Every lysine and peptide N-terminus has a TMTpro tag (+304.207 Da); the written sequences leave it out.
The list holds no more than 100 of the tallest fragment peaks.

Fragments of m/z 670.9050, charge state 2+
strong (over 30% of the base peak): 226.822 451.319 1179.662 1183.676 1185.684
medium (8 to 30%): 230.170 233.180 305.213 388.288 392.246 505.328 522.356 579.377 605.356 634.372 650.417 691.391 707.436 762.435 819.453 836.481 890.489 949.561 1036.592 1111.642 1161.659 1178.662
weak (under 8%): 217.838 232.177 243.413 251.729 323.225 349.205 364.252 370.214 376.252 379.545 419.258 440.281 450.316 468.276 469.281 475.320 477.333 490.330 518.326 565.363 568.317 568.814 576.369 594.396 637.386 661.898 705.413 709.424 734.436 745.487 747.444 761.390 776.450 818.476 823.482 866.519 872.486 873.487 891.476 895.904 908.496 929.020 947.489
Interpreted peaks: 451.319 -> y1, 522.356 -> y2, 579.377 -> y3, 650.417 -> y4, 707.436 -> y5, 836.481 -> y6, 949.561 -> y7, 392.246 -> b1, 505.328 -> b2, 634.372 -> b3, 691.391 -> b4, 762.435 -> b5, 819.453 -> b6, 890.489 -> b7, 872.486 -> b7-H2O, 364.252 -> a1, 477.333 -> a2, 734.436 -> a5, 661.898 -> parent-H2O^2, 305.213 -> whole tag, 873.487 -> b7-H2O M+1
Best hit: SLEGAGAK (99%)
Chemical formula: C46[13C]14H103N11[15N]4O18; Theoretical neutral mass: 1339.7957 Da; Error: -0.2 ppm; Matched intensity: 37%; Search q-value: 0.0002; Protein's organism: Bdellovibrio bacteriovorus; Order not fixed by the main ion series: none

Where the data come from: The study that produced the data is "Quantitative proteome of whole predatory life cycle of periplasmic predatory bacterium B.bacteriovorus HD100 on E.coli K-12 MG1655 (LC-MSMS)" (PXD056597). This sample is of Bdellovibrio bacteriovorus HD100 origin. Recorded for this sample: strain: HD100 and K-12 MG1655; material: cell pellet; genotype: wild type; medium: Ca/HEPES buffer. Protease: trypsin. Source instrument: Orbitrap Fusion Lumos.